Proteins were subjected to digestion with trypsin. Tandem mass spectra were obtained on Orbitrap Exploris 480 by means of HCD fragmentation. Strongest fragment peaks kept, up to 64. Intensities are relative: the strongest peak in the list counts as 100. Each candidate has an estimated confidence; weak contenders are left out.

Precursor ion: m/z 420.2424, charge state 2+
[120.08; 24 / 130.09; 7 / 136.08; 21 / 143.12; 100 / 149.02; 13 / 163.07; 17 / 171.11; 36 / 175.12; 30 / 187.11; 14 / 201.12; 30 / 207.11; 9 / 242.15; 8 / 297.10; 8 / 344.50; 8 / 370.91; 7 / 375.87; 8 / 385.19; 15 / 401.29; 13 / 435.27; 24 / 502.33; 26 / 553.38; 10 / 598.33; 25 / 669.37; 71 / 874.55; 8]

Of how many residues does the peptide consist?
The peptide has 7 residues.

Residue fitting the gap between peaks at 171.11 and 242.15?
Peak-to-peak difference 71.04; matches alanine (A), residue mass 71.04.

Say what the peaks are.
175.12: y1, 435.27: y3, 598.33: y4, 669.37: y5, 171.11: b2, 242.15: b3, 143.12: a2, 120.08: imm F, 136.08: imm Y

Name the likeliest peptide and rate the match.
1. GLAYLFR (0.95)